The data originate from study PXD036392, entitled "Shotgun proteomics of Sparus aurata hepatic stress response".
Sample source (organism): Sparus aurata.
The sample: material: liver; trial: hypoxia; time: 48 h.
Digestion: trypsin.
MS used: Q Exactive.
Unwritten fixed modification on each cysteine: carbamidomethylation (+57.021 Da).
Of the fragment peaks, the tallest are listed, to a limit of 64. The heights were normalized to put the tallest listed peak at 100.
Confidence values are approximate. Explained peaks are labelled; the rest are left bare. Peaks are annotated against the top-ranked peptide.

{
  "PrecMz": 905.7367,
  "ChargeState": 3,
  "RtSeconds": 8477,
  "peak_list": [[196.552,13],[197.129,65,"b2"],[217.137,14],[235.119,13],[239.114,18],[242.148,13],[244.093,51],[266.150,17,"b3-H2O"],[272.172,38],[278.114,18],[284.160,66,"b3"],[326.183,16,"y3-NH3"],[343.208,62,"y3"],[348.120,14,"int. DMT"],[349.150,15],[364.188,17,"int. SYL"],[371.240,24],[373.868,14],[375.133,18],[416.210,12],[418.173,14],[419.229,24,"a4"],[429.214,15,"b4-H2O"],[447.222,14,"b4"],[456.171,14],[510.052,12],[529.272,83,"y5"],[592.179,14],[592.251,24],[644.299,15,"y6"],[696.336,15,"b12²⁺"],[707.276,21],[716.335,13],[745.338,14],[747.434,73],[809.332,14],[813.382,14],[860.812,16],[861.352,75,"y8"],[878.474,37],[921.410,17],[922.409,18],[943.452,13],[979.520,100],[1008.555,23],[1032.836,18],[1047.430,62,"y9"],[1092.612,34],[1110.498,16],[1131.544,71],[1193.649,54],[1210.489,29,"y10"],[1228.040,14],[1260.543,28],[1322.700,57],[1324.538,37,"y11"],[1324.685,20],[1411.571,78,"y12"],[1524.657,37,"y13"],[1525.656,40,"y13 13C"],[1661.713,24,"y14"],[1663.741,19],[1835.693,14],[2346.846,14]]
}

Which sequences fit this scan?
PVSYLFDMTHLSNYWGCDGEPAR
How sure: 99%